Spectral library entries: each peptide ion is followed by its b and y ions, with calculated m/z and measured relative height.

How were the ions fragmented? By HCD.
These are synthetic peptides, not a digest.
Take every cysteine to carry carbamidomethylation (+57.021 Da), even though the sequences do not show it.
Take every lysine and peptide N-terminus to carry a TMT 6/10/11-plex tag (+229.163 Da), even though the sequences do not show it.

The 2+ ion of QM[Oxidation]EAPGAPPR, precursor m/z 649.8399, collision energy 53
175.119 652 y1
272.172 217 y2
358.229 999 b1
369.224 673 y3
440.262 152 y4
497.283 87 y5
505.264 65 b2
594.336 434 y6
634.307 130 b3
665.373 608 y7
705.344 65 b4
794.416 130 y8

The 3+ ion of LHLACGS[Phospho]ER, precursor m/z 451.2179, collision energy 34
175.119 160 y1
240.660 310 b2^2
297.202 190 b3^2
304.162 80 y2
332.721 100 b4^2
343.254 280 b1
344.610 20 y5^2
412.736 20 b5^2
480.313 999 b2
593.397 50 b3
664.434 40 b4
688.212 10 y5
759.249 20 y6

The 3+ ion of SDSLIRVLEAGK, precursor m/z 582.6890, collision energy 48
217.152 10 y2^2
317.202 150 b1
376.276 240 y1
432.229 669 b2
433.297 490 y2
451.269 200 b6^2
500.803 20 b7^2
501.319 40 y7^2
504.334 559 y3
519.261 729 b3
557.345 40 b8^2
557.861 30 y8^2
621.866 90 b9^2
632.345 999 b4
633.377 430 y4
657.919 160 y10^2
715.432 20 y11^2
745.429 220 b5
746.461 300 y5
845.529 110 y6
1242.725 10 b9

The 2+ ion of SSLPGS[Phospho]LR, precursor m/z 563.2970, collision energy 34
175.119 809 y1
288.203 539 y2
317.202 140 b1
404.234 300 b2
517.318 999 b3
614.371 30 b4
671.393 90 b5
951.475 20 b7

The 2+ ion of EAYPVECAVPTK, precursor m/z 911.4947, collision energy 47
359.213 999 b1
376.276 250 y1
430.250 629 b2
477.323 80 y2
574.376 240 y3
593.313 290 b3
673.445 20 y4
690.366 30 b4
789.434 30 b5
918.477 30 b6
1078.508 10 b7

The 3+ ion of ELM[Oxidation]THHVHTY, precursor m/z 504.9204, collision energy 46
182.081 470 y1
283.129 160 y2
359.213 999 b1
420.188 70 y3
429.223 100 b5^2
472.297 959 b2
497.753 70 b6^2
619.332 310 b3
720.380 240 b4
857.439 320 b5
994.498 30 b6

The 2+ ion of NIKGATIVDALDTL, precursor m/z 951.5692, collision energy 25
233.150 20 y2
344.213 10 b1
457.297 20 b2
532.298 10 y5
578.876 80 b7^2
628.411 150 b8^2
685.924 589 b9^2
721.443 410 b10^2
746.393 10 y7
777.985 490 b11^2
814.555 20 b3
835.498 999 b12^2
886.022 549 b13^2
960.525 10 y9
1043.661 20 b6
1156.745 30 b7
1255.814 40 b8
1370.841 30 b9
1441.878 20 b10

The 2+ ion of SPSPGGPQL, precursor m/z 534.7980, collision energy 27
132.102 20 y1
317.202 40 b1
357.213 260 y3
414.235 90 y4
501.287 509 b3
568.309 190 y6
655.361 250 b5
712.383 999 b6
937.494 90 b8

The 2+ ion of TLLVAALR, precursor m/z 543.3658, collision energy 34
175.119 999 y1
288.203 40 y2
331.218 320 b1
359.240 40 y3
430.277 110 y4
444.302 240 b2
529.346 160 y5
557.386 450 b3
642.430 210 y6
656.454 410 b4
727.492 480 b5
755.514 260 y7
798.529 689 b6
911.613 180 b7